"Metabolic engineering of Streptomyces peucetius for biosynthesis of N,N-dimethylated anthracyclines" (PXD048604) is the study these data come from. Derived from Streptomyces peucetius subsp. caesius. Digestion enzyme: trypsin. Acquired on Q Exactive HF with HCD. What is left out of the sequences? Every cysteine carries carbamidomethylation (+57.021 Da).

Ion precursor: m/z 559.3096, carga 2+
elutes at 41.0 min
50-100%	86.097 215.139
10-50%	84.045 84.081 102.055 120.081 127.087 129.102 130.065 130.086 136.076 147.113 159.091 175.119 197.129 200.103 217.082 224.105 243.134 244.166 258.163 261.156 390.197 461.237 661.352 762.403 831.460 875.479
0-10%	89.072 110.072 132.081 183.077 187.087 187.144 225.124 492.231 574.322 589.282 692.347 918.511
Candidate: ELLTSIAEGGK 99%
Modifications: none | Chemical formula: C48H84N12O18 | Intensity explained: 61% | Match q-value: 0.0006 | Order taken from the database: E1-L2
Marked peaks: 86.10 = immonium L/I | 215.14 = a2+ | 129.10 = y1-H2O+ | 84.08 = immonium K-NH3 | 762.40 = y8+ | 661.35 = y7+ | 147.11 = y1+ | 243.13 = b2+ | 461.24 = y5+ | 261.16 = y3+ | 84.05 = immonium E-H2O | 102.06 = a1+ | 875.48 = y9+ | 130.09 = y1-NH3+ | 390.20 = y4+ | 225.12 = b2-H2O+ | 574.32 = y6+